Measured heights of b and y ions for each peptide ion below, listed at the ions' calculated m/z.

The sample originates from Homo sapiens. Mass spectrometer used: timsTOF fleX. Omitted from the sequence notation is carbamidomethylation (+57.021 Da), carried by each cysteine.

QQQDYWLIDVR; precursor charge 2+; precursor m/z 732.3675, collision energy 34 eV
257.124 14 b2
274.187 18 y2
385.183 11 b3
389.214 58 y3
500.210 10 b4
502.298 63 y4
615.382 100 y5
663.273 12 b5
801.462 100 y6
849.353 14 b6
962.437 12 b7
964.525 45 y7
1075.521 8 b8
1079.552 65 y8
1190.548 8 b9
1207.611 36 y9
1289.616 5 b10
1335.669 9 y10

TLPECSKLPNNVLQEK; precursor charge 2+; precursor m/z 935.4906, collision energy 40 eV
404.214 38 y3
517.298 25 y4
601.265 32 b5
616.366 23 y5
688.297 24 b6
730.409 21 y6
816.392 22 b7
844.452 26 y7
929.476 45 b8
941.505 100 y8
1054.589 25 y9
1140.572 25 b10
1182.684 5 y10
1254.615 5 b11
1269.716 16 y11
1353.683 21 b12
1466.767 8 b13
1594.826 26 b14

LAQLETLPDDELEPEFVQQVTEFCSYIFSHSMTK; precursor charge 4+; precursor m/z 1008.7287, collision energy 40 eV
555.314 69 b5
656.361 64 b6
690.324 24 y6
769.445 74 b7
918.918 58 y15++
950.476 9 y8
982.948 63 y16++
1096.511 33 y18++
1096.552 75 b10
1170.045 73 y19++
1225.595 40 b11
1234.567 75 y20++
1283.093 100 y21++
1338.679 33 b12
1347.614 84 y22++

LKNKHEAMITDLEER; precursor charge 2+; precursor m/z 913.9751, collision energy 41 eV
356.229 100 b3
484.324 86 b4
546.288 97 y4
621.383 97 b5
661.315 57 y5
750.426 86 b6
762.363 81 y6
821.463 59 b7
1065.587 51 b9
1077.525 66 y9
1206.567 28 y10
1343.626 76 y11
1523.789 82 b13
1652.831 75 b14

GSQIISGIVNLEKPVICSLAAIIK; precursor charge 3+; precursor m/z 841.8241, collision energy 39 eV
273.119 89 b3
386.203 74 b4
494.797 14 y9++
586.320 37 b6
592.857 100 y11++
777.968 23 y14++
834.990 22 y15++
884.524 49 y16++
988.586 38 y9
1069.635 17 y20++
1184.707 24 y11

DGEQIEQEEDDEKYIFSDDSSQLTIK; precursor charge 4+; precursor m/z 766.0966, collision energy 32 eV
302.098 49 b3
361.245 44 y3
430.157 67 b4
446.243 84 y8++
474.329 54 y4
543.241 57 b5
547.272 69 y10++
602.387 61 y5
620.806 41 y11++
672.284 100 b6
689.419 79 y6
758.880 76 y13++
773.313 69 b13++
776.451 38 y7
800.342 27 b7
854.845 66 b14++
887.449 55 y15++
891.478 45 y8
911.387 42 b15++
929.385 51 b8
944.962 41 y16++
1002.476 62 y17++
1006.505 40 y9
1058.427 35 b9
1066.997 37 y18++
1085.950 57 b18++
1093.537 34 y10
1131.518 50 y19++
1143.464 69 b19++
1240.606 20 y11
1417.524 37 b12

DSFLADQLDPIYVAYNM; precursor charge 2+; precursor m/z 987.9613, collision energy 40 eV
264.101 41 y2
350.135 100 b3
427.165 45 y3
463.219 36 b4
498.202 38 y4
534.256 7 b5
597.270 43 y5
760.333 36 y6
777.341 33 b7
873.417 30 y7
890.425 42 b8
970.470 26 y8
1005.452 47 b9
1085.497 26 y9
1198.581 30 y10
1215.589 51 b11
1378.652 43 b12

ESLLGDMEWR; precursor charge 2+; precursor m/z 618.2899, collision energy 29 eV
217.082 40 b2
330.166 15 b3
361.198 32 y2
443.250 21 b4
490.241 13 y3
621.281 27 y4
736.308 38 y5
746.339 4 b7
793.330 100 y6
906.414 42 y7
1019.498 10 y8

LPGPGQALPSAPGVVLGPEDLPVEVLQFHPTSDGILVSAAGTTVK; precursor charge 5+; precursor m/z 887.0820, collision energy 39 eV
365.218 38 b4
448.277 35 y4
505.298 46 y5
550.298 35 b6
576.335 27 y6
621.336 52 b7
647.372 30 y7
659.864 29 y14++
734.404 51 y8
734.420 100 b8
831.472 6 b9
833.473 39 y9
918.504 16 b10
946.557 5 y10
965.007 47 y19++
989.541 40 b11
1021.549 21 y20++
1135.605 28 y22++
1143.616 29 b13
1233.666 36 y24++
1242.684 18 b14
1341.753 15 b15
1454.837 6 b16
1511.858 13 b17
1516.822 14 y16